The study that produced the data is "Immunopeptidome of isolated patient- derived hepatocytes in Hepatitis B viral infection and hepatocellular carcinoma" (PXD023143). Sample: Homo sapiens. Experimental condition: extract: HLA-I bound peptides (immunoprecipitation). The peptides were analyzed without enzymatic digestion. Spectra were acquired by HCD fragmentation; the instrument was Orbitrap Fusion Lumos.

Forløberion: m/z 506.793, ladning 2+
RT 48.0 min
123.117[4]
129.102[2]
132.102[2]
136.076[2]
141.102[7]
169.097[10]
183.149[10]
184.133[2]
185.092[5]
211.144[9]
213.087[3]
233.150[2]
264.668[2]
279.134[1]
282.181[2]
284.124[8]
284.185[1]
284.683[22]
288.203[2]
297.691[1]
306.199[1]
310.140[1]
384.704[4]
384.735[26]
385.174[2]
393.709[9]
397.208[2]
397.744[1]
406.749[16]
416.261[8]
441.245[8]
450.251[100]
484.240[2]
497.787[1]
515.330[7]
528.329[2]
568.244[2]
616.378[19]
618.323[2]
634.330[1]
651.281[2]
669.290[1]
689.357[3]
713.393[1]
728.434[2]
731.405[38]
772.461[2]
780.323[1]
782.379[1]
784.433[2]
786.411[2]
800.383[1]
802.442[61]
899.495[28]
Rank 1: LPADTVQRI
P(correct): 0.99
Modifications: none | Chemical formula: C44H77N13O14 | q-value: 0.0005 | Protein match: Kynureninase (KYNU, Q16719) | Protein positions: 8-16
Peak labels:
123.117[4] = ?
129.102[2] = ?
132.102[2] = y1
136.076[2] = ?
141.102[7] = internal-PA-28
169.097[10] = internal-PA
183.149[10] = a2
184.133[2] = ?
185.092[5] = ?
211.144[9] = b2
213.087[3] = ?
233.150[2] = ?
264.668[2] = ?
279.134[1] = ?
282.181[2] = b3
284.124[8] = internal-PAD
284.185[1] = ?
284.683[22] = ?
288.203[2] = y2
297.691[1] = ?
306.199[1] = ?
310.140[1] = ?
384.704[4] = ?
384.735[26] = ?
385.174[2] = internal-PADT
393.709[9] = ?
397.208[2] = b4
397.744[1] = ?
406.749[16] = ?
416.261[8] = y3
441.245[8] = b8^2
450.251[100] = y8^2
484.240[2] = internal-PADTV
497.787[1] = prec-18^2
515.330[7] = y4
528.329[2] = ?
568.244[2] = ?
616.378[19] = y5
618.323[2] = ?
634.330[1] = ?
651.281[2] = ?
669.290[1] = ?
689.357[3] = ?
713.393[1] = y6-18
728.434[2] = ?
731.405[38] = y6
772.461[2] = ?
780.323[1] = ?
782.379[1] = ?
784.433[2] = y7-18
786.411[2] = ?
800.383[1] = ?
802.442[61] = y7
899.495[28] = y8